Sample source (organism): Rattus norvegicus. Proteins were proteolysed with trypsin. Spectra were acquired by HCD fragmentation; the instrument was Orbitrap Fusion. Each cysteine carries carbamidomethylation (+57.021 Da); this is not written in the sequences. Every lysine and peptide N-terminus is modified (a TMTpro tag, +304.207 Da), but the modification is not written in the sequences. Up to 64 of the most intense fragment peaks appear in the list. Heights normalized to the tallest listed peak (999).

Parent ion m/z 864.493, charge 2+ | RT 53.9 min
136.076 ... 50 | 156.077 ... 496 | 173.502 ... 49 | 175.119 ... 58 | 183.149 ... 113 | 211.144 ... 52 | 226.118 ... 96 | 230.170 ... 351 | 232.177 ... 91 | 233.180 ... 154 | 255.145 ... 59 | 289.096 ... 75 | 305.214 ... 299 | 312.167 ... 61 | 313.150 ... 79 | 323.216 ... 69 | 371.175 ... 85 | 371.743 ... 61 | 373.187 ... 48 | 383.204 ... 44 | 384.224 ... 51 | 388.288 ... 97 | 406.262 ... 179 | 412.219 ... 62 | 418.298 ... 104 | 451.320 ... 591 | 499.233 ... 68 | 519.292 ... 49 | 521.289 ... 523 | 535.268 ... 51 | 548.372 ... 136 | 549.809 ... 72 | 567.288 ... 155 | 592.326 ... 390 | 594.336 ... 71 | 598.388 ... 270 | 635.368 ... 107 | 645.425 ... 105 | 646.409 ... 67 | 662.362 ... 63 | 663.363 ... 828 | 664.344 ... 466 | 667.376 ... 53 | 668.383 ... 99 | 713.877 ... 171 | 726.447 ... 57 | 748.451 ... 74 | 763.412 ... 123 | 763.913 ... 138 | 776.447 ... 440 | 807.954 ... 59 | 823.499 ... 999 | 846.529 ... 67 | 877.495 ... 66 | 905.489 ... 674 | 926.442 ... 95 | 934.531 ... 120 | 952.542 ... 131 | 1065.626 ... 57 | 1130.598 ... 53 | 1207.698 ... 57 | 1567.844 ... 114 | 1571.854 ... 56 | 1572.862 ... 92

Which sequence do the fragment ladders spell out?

With m/z 864.493 and charge 2+, the precursor has a neutral mass of 1726.971 Da.

The y ions, taken from the C-terminus, build up from water plus a proton (19.018):
y1 451.320: +432.302 = K(+304.21)
y2 598.388: +147.068 = F
y3 726.447: +128.059 = Q
y4 823.499: +97.052 = P
y5 952.542: +129.043 = E
y6 1065.626: +113.084 = L/I
y8 1207.698: +142.072 = a mass that would fit A + A
Mass difference, last y ion to MH+: 520.28 = maybe D + T, or E + S, after taking off the terminal +304.21; order not shown

b ladder (N-terminus first), start = proton (1.007):
b1 406.262: +405.255 = T with the terminal +304.21
b2 521.289: +115.027 = D
b3 592.326: +71.037 = A
b4 663.363: +71.037 = A
b5 776.447: +113.084 = L/I
b6 905.489: +129.042 = E
b8 1130.598: +225.109 = maybe P + Q; order not shown
How far from the last b ion to MH+ minus water? 579.37 = maybe F + K(+304.21); order not shown

The spectrum is assigned to TDAAIEPQFK, calculated mass 1726.975 Da. Note that the steps do not separate L from I.

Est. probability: 0.99
Peak annotations:
* 451.320 = y1
* 598.388 = y2
* 726.447 = y3
* 823.499 = y4
* 952.542 = y5
* 1065.626 = y6
* 1207.698 = y8
* 406.262 = b1
* 521.289 = b2
* 592.326 = b3
* 663.363 = b4
* 776.447 = b5
* 905.489 = b6
* 1130.598 = b8
* 934.531 = y5-H2O
* 635.368 = a4
* 748.451 = a5
* 877.495 = a6
* 226.118 = internal-PQ
* 373.187 = internal-PQF
* 305.214 = intact tag